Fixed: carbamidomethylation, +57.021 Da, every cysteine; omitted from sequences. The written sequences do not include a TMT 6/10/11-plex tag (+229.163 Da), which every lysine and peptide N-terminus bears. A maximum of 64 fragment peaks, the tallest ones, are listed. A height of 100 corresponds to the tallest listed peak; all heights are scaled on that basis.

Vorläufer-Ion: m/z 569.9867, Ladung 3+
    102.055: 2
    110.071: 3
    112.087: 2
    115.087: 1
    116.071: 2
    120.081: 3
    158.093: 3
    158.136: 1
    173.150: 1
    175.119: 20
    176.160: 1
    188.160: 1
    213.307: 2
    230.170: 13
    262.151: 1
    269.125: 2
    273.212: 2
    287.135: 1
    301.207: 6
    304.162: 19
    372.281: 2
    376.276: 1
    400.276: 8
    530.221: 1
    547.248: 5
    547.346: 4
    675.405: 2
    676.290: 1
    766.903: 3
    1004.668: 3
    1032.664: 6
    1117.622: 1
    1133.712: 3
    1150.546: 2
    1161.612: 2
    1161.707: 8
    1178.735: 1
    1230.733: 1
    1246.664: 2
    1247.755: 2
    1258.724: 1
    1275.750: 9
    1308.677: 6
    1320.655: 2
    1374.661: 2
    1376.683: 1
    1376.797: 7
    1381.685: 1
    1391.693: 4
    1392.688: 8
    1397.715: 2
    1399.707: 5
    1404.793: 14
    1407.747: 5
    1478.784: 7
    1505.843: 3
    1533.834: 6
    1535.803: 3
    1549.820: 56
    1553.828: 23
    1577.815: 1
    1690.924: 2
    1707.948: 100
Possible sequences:
1. AVFQKENEER (99%)
Mods: only the fixed ones; Formula: C69[13C]8H124N18[15N]2O23; Calculated monoisotopic mass: 1706.9357 Da; Error: +1.5 ppm; Share of listed intensity explained: 65%; Bond coverage: 9 of 9; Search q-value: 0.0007; Protein: Serine protease inhibitor Kazal-type 5 (SPINK5, Q9NQ38); Position in protein: 670-679; Organism: Homo sapiens; Neutral mass: 1706.938 Da; Order not fixed by the main ion series: none
Peak assignments:
y1 +R	175.119
y2 +E	304.162
y4 +NE	547.248
y5 +E	676.290
y7 +QK	1161.612
y8 +F	1308.677
y9 +V	1407.747
b1 +A	301.207
b2 +V	400.276
b3 +F	547.346
b4 +Q	675.405
b5 +K	1032.664
b6 +E	1161.707
b7 +N	1275.750
b8 +E	1404.793
b9 +E	1533.834
y1-NH3	158.093
y2-NH3	287.135
y4-NH3	530.221
b7-NH3	1258.724
a1	273.212
a2	372.281
a5	1004.668
a6	1133.712
a7	1247.755
a8	1376.797
a9	1505.843
p	1707.948
imm(E)	102.055
imm(R-NH3)	112.087
imm(F)	120.081
cleaved tag	230.170

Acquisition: Organism: Homo sapiens. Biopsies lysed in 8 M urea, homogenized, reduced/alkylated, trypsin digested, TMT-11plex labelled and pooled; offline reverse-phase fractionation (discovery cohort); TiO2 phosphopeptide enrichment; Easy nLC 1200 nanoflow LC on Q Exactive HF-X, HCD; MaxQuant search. Sample details: material: esophageal biopsy; multiplexed: Barrett's esophagus, paired adjacent normal and non-Barrett's control biopsies. Protease used: trypsin. Data acquired on Q Exactive HF-X. The software merged each recognised isotope cluster into one peak at charge 1.